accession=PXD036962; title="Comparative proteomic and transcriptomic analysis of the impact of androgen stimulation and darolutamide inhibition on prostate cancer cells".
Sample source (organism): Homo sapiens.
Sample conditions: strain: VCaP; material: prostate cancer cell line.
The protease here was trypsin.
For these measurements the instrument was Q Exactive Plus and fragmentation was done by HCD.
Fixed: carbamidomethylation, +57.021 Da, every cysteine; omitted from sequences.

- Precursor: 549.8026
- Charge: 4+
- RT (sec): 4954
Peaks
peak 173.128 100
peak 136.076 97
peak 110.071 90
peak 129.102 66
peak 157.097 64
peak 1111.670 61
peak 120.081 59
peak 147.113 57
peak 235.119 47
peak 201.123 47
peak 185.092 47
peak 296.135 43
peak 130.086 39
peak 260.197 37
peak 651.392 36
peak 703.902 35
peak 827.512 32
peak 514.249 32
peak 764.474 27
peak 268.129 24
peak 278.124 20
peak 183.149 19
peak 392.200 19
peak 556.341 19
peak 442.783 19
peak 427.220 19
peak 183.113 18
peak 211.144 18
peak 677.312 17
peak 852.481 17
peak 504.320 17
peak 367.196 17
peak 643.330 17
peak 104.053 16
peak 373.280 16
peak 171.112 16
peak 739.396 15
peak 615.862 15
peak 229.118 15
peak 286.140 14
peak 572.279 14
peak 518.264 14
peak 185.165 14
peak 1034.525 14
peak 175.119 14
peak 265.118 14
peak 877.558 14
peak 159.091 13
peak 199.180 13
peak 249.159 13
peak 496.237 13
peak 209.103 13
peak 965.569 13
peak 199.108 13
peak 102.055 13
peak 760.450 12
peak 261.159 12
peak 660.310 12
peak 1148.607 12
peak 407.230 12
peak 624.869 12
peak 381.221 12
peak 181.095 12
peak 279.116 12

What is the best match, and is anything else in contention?
SPTVEYISAHPHILFMLLK
Estimated confidence: 0.99
Alternative assignments: n/a

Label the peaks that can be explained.
- 147.113: y1
- 260.197: y2
- 373.280: y3
- 504.320: y4
- 651.392: y5
- 764.474: y6
- 877.558: y7
- 1111.670: y9
- 556.341: y9++
- 624.869: y10++
- 703.902: y12++
- 760.450: y13++
- 185.092: b2
- 286.140: b3
- 514.249: b5
- 677.312: b6
- 129.102: y1-H2O
- 130.086: y1-NH3
- 268.129: b3-H2O
- 367.196: b4-H2O
- 496.237: b5-H2O
- 157.097: a2
- 171.112: internal PT-CO
- 173.128: internal TV-CO
- 181.095: internal PT-H2O
- 183.113: internal TV-H2O
- 199.108: internal PT
- 201.123: internal TV
- 209.103: internal AH
- 229.118: internal VE
- 235.119: internal HP
- 261.159: internal LF
- 278.124: internal SAH-H2O
- 279.116: internal FM
- 296.135: internal SAH
- 392.200: internal LFM
- 427.220: internal PTVE
- 739.396: internal PHILFM
- 102.055: immonium E
- 104.053: immonium M
- 110.071: immonium H
- 120.081: immonium F
- 136.076: immonium Y

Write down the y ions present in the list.
y1, y2, y3, y4, y5, y6, y7, y9, y10, y12 and y13.

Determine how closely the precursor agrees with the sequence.
Calculated m/z 549.8026 implies an error of 0.0 ppm.

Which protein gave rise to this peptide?
Calcium-binding protein 39-like (CAB39L, Q9H9S4), residues 113 to 131.

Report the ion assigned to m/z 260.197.
Peak m/z 260.197 -> y2: the last 2 residues (LK), charge 1+.